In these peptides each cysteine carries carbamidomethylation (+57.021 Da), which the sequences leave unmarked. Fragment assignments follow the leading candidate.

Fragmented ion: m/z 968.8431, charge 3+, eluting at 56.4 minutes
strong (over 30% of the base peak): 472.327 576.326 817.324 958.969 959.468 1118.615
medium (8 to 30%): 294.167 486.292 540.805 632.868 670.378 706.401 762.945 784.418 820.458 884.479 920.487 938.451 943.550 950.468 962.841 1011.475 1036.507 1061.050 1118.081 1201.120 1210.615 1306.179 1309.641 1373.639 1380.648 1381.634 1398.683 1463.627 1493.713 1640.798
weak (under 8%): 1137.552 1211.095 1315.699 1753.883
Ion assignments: [(486.292, "y4"), (670.378, "y6"), (784.418, "y7"), (1036.507, "y9"), (1137.552, "y10"), (1380.648, "y12"), (1493.713, "y13"), (1640.798, "y14"), (1753.883, "y15"), (1201.120, "y22^2"), (1306.179, "y24^2"), (294.167, "b2"), (943.550, "b9"), (540.805, "b10^2"), (576.326, "b11^2"), (632.868, "b12^2"), (706.401, "b13^2"), (762.945, "b14^2"), (820.458, "b15^2"), (884.479, "b16^2"), (1061.050, "b19^2"), (1118.081, "b20^2"), (962.841, "p-H2O^3")]
Top hit: HRPLAPSIAHALFLDQTHDNPSPIEK 99%
Mods: none
Calculated monoisotopic mass: 2903.5042 Da
Error: +1.1 ppm
Bonds covered: 14 of 25
Residues whose order the peaks leave open: H1-R2, P3-L4, A5-A9, H18-D19, P21-S22, P23-K26
Likely interfering peptide: RPSSNCDPYAVTDALIR, 2+, precursor 967.97. Ions: y4 472.327, b7 817.324, y10 1118.615, b13 1463.627

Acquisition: Derived from Nasonia vitripennis. Digest: trypsin. The peptides were measured on Q Exactive HF.